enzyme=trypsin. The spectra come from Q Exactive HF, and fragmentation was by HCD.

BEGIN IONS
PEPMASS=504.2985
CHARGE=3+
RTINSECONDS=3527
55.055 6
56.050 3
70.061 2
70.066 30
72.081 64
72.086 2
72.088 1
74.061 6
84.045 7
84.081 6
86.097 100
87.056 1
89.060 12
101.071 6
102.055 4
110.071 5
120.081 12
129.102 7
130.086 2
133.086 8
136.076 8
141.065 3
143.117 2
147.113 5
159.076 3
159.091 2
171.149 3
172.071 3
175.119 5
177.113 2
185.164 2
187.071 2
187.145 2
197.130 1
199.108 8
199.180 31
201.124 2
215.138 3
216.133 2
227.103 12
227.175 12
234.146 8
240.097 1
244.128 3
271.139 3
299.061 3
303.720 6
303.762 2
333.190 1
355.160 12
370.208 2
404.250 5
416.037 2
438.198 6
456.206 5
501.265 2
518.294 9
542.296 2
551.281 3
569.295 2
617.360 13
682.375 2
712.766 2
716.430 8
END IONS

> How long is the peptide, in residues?
14 residues in total.

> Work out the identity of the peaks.
y(1) +K = 147.113, y(1)^2+ = 74.061, y(2) +S = 234.146, y(4) +GL = 404.250, y(5) +N = 518.294, y(6) +V = 617.360, y(7) +V = 716.430, b(2) +LL = 227.175, b(6) = 682.375, y(1)-H2O = 129.102, y(1)-NH3 = 130.086, y(2)-H2O = 216.133, y(5)-NH3 = 501.265, a(2) = 199.180, internal-NG = 172.071, internal-TL-CO = 187.145, internal-TL-H2O = 197.130, internal-PE-CO = 199.108, internal-LS = 201.124, internal-TL = 215.138, internal-PE = 227.103, internal-VNG = 271.139, internal-PEQ = 355.160, internal-VVNG = 370.208, internal-PEQT = 456.206, internal-PEQTL = 569.295, imm P = 70.066, imm V = 72.081, imm E-H2O = 84.045, imm K-NH3 = 84.081, imm L/I = 86.097, imm N = 87.056, imm Q = 101.071, imm E = 102.055

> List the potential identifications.
LLPEQTLVVNGLSK
Match probability: 0.99
Competing matches: nothing close